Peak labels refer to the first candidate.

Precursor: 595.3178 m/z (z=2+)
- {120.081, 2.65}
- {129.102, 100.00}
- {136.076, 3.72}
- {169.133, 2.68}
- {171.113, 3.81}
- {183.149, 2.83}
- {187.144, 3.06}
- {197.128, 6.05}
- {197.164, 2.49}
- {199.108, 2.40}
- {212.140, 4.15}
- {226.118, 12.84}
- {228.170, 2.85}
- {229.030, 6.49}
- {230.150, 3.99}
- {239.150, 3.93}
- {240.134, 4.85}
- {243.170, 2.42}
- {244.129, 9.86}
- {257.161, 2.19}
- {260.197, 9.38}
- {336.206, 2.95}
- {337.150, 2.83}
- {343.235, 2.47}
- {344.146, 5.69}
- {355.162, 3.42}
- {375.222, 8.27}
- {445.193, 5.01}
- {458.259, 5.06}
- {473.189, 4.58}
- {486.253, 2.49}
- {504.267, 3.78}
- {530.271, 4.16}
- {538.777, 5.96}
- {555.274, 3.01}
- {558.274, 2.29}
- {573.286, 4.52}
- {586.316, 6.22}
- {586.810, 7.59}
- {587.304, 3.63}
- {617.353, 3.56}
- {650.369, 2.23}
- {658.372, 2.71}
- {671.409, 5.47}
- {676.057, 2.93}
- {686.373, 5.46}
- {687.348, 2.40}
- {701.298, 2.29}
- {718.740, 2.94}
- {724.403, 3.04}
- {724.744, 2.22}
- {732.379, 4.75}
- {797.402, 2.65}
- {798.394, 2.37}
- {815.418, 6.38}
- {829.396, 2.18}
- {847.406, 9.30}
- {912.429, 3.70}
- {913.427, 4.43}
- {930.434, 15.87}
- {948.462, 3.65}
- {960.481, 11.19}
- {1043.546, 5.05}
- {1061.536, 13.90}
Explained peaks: y2 +KL at 260.197 | y3 +D at 375.222 | y4 +E at 504.267 | y5 +L at 617.353 | y6 +D at 732.379 | y7 +D at 847.406 | y8 +I at 960.481 | y9 +T at 1061.536 | b2 +KT at 230.150 | b3 +I at 343.235 | b4 +D at 458.259 | b5 +D at 573.286 | b6 +L at 686.373 | b7 +E at 815.418 | b8 +D at 930.434 | y2-NH3 at 243.170 | y4-H2O at 486.253 | y7-H2O at 829.396 | y9-H2O at 1043.546 | b2-H2O at 212.140 | b5-H2O at 555.274 | b7-H2O at 797.402 | b7-NH3 at 798.394 | b8-H2O at 912.429 | b8-NH3 at 913.427 | precursor-H2O 2+ at 586.316 | precursor-NH3 2+ at 586.810 | int(IDD) at 344.146 | int(TIDD) at 445.193 | int(DDLE) at 473.189
Ranking:
1. KTIDDLEDKL | 99%
Mods: none; Calculated mass: 1188.6238 Da; Precursor error: -2.3 ppm; Explained intensity: 43%; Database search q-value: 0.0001; Protein: Isoform 2 of Tropomyosin alpha-3 chain (TPM3, P06753-2); Location: 215-224; Measured neutral mass: 1188.621 Da; Order not fixed by the main ion series: K9-L10

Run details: Sample origin: Homo sapiens. The sample: material: frontal cortex; clinical group: Alzheimer's disease. Protein digestion was performed with Lys-N. The mass spectrometer used was Orbitrap Eclipse, with HCD as the fragmentation method.